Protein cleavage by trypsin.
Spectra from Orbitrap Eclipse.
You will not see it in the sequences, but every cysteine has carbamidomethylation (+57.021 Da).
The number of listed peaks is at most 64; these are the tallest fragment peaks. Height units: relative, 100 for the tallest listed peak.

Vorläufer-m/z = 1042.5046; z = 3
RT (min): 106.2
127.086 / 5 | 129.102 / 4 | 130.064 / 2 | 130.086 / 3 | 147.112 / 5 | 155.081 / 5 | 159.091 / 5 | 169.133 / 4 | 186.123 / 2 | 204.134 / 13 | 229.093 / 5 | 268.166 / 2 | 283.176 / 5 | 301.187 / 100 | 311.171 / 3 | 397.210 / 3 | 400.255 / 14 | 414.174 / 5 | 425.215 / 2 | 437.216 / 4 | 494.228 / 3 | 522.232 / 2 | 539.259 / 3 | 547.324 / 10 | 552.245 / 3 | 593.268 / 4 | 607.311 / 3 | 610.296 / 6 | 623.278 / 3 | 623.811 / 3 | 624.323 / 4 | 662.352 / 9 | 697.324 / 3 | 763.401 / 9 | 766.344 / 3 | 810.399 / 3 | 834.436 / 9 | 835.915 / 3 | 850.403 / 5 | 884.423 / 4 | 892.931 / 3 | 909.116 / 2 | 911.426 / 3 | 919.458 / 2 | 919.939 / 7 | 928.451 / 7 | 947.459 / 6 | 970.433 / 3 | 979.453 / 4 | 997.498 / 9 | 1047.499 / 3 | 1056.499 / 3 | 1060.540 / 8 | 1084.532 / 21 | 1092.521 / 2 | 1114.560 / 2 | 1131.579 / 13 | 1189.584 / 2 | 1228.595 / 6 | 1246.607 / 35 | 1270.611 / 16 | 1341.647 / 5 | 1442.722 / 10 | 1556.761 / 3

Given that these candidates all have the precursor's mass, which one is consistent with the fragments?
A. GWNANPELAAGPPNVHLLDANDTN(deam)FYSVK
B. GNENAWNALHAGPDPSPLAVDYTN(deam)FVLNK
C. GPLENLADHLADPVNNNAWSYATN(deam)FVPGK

GPLENLADHLADPVNNNAWSYATN(deam)FVPGK, candidate C.

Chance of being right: 0.99
Peak assignments: 127.09 a2+; 129.10 y1-H2O+; 130.09 y1-NH3+; 147.11 y1+; 155.08 b2+; 159.09 imm(W); 186.12 y2-H2O+; 204.13 y2+; 229.09 int(NN); 268.17 b3+; 283.18 y3-H2O+; 301.19 y3+; 311.17 int(PVN); 397.21 b4+; 400.26 y4+; 414.17 int(NNNA); 425.22 int(PVNN); 437.22 int(LADH); 494.23 b5-NH3+; 539.26 int(PVNNN); 547.32 y5+; 607.31 b6-NH3+; 610.30 int(PVNNNA); 623.81 b12++; 662.35 y6+; 763.40 y7+; 810.40 b8+; 834.44 y8+; 835.92 b16++; 884.42 b17-NH3++; 892.93 b17++; 919.46 a9+; 919.94 b18-NH3++; 928.45 b18++; 947.46 b9+; 997.50 y9+; 1056.50 b20-NH3++; 1060.54 b10+; 1084.53 y10+; 1114.56 b11-NH3+; 1131.58 b11+; 1228.60 b12-H2O+; 1246.61 b12+; 1270.61 y11+; 1341.65 y12+; 1442.72 b14+; 1556.76 b15+